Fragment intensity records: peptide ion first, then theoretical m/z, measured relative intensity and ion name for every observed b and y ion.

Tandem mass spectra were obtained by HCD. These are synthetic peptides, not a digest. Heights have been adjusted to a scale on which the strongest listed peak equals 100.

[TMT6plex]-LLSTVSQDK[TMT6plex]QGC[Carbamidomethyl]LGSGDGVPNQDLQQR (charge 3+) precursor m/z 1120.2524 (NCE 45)
175.119 | 38 y(1); 303.178 | 10 y(2)
343.254 | 100 b(1); 431.236 | 10 y(3)
456.338 | 44 b(2); 543.370 | 35 b(3)
544.320 | 87 y(4); 644.418 | 35 b(4)
659.347 | 10 y(5); 715.935 | 3 b(9)(2+)
743.486 | 13 b(5); 779.964 | 2 b(10)(2+)
787.406 | 5 y(6); 808.475 | 3 b(11)(2+)
830.518 | 7 b(6); 888.490 | 4 b(12)(2+)
901.449 | 6 y(7); 958.577 | 4 b(7)
998.501 | 42 y(8); 1045.569 | 2 b(16)(2+)
1073.604 | 19 b(8); 1097.570 | 3 y(9)
1103.083 | 4 b(17)(2+); 1131.594 | 3 b(18)(2+)
1143.577 | 2 y(19)(2+); 1154.591 | 65 y(10)
1269.618 | 3 y(11); 1326.640 | 3 y(12)
1470.693 | 3 y(14)

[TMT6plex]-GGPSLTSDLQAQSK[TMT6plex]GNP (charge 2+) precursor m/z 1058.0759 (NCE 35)
287.192 | 6 b(1); 344.213 | 9 b(2)
528.298 | 9 b(4); 641.382 | 11 b(5)
644.393 | 9 y(4); 731.425 | 14 y(5)
742.430 | 9 b(6); 829.462 | 3 b(7)
859.484 | 5 y(6); 915.012 | 12 b(14)(2+)
930.521 | 9 y(7); 943.523 | 14 b(15)(2+)
944.489 | 29 b(8); 1000.544 | 41 b(16)(2+)
1057.573 | 15 b(9); 1058.579 | 100 y(8)
1171.663 | 10 y(9); 1185.631 | 10 b(10)
1256.668 | 5 b(11); 1286.690 | 2 y(10)
1373.722 | 3 y(11); 1384.727 | 6 b(12)
1471.759 | 2 b(13); 1474.770 | 4 y(12)

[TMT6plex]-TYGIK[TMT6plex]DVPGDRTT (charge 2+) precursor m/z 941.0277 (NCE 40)
331.218 | 34 b(1); 377.214 | 61 y(3)
494.281 | 13 b(2); 549.263 | 3 y(5)
551.303 | 27 b(3); 568.839 | 44 b(6)(2+)
618.374 | 12 b(7)(2+); 646.315 | 40 y(6)
664.387 | 13 b(4); 745.384 | 100 y(7)
752.924 | 12 b(10)(2+); 830.975 | 4 b(11)(2+)
860.411 | 8 y(8); 1021.645 | 7 b(5)
1136.672 | 53 b(6); 1217.669 | 4 y(9)
1387.774 | 7 y(11); 1504.841 | 5 b(10)
1550.838 | 5 y(12)

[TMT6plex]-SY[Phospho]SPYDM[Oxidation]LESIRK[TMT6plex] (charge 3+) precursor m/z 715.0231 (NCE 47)
317.202 | 49 b(1); 323.234 | 15 y(3)(2+)
366.750 | 31 y(4)(2+); 376.276 | 96 y(1)
431.271 | 11 y(5)(2+); 487.813 | 13 y(6)(2+)
532.377 | 4 y(2); 560.232 | 26 b(2)
647.264 | 100 b(3); 732.493 | 8 y(4)
744.317 | 5 b(4); 861.536 | 6 y(5)
907.380 | 15 b(5); 1022.407 | 45 b(6)

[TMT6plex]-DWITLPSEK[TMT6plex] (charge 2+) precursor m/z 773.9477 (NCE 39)
345.197 | 61 b(1); 376.276 | 27 y(1)
505.318 | 8 y(2); 531.276 | 48 b(2)
592.350 | 7 y(3); 644.361 | 33 b(3)
689.403 | 100 y(4); 745.408 | 40 b(4)
802.487 | 15 y(5); 858.492 | 21 b(5)
903.535 | 21 y(6); 1016.619 | 6 y(7)
1171.620 | 1 b(8); 1202.698 | 5 y(8)

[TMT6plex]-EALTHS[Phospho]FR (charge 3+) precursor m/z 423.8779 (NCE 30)
175.119 | 6 y(1); 313.626 | 21 y(4)(2+)
322.187 | 12 y(2); 359.213 | 6 b(1)
364.150 | 8 y(5)(2+); 391.224 | 100 b(5)(2+)
430.250 | 34 b(2); 456.210 | 1 y(7)(2+)
474.723 | 4 b(6)(2+); 489.186 | 5 y(3)
543.334 | 30 b(3); 626.245 | 2 y(4)
644.382 | 15 b(4); 727.292 | 2 y(5)

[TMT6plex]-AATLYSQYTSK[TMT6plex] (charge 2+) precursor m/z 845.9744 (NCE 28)
301.207 | 74 b(1); 372.244 | 74 b(2)
376.276 | 51 y(1); 463.308 | 61 y(2)
473.292 | 85 b(3); 564.355 | 58 y(3)
586.376 | 100 b(4); 727.419 | 54 y(4)
749.440 | 78 b(5); 836.472 | 45 b(6)
855.477 | 35 y(5); 942.509 | 80 y(6)
964.530 | 29 b(7); 1105.573 | 58 y(7)
1127.593 | 20 b(8); 1218.657 | 23 y(8)
1228.641 | 11 b(9); 1315.673 | 6 b(10)
1319.704 | 25 y(9); 1390.742 | 20 y(10)

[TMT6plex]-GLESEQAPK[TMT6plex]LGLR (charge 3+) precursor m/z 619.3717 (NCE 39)
175.119 | 100 y(1); 287.192 | 31 b(1)
288.203 | 9 y(2); 345.224 | 22 y(3)
400.276 | 33 b(2); 456.813 | 33 y(6)(2+)
458.309 | 16 y(4); 492.332 | 16 y(7)(2+)
529.318 | 73 b(3); 556.361 | 38 y(8)(2+)
616.350 | 51 b(4); 620.882 | 4 y(9)(2+)
664.398 | 22 y(10)(2+); 699.903 | 16 b(9)(2+)
728.920 | 9 y(11)(2+); 745.393 | 73 b(5)
784.956 | 16 b(11)(2+); 785.462 | 40 y(12)(2+)
841.498 | 33 b(12)(2+); 873.452 | 36 b(6)
912.619 | 38 y(6); 944.489 | 24 b(7)
983.656 | 11 y(7); 1111.715 | 4 y(8)
1327.790 | 2 y(10)

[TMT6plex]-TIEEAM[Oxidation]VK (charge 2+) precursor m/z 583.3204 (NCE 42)
147.113 | 47 y(1); 246.181 | 20 y(2)
331.218 | 19 b(1); 393.217 | 4 y(3)
444.302 | 31 b(2); 573.345 | 52 b(3)
702.387 | 100 b(4); 773.424 | 89 b(5)
920.460 | 7 b(6)

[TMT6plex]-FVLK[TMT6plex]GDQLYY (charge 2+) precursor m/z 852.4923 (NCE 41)
182.081 | 1 y(1); 345.145 | 2 y(2)
377.239 | 33 b(1); 476.307 | 30 b(2)
502.339 | 3 b(5)(2+); 559.852 | 100 b(6)(2+)
589.391 | 18 b(3); 623.882 | 36 b(7)(2+)
680.424 | 8 b(8)(2+); 761.955 | 1 b(9)(2+)
1115.593 | 3 y(7); 1118.697 | 5 b(6)
1228.677 | 2 y(8); 1246.756 | 2 b(7)
1327.746 | 1 y(9)

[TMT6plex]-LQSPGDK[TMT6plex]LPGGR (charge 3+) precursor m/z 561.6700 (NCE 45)
175.119 | 52 y(1); 232.140 | 5 y(2)
289.162 | 9 y(3); 343.254 | 82 b(1)
386.215 | 100 y(4); 428.782 | 51 y(6)(2+)
471.313 | 73 b(2); 486.295 | 5 y(7)(2+)
499.299 | 22 y(5); 514.806 | 3 y(8)(2+)
558.345 | 52 b(3); 563.333 | 29 y(9)(2+)
592.856 | 38 b(7)(2+); 606.849 | 11 y(10)(2+)
649.398 | 6 b(8)(2+); 670.878 | 8 y(11)(2+)
726.435 | 2 b(10)(2+); 754.945 | 6 b(11)(2+)
827.446 | 72 b(6); 856.557 | 22 y(6)
1028.605 | 12 y(8); 1125.658 | 25 y(9)
1212.690 | 12 y(10); 1340.748 | 4 y(11)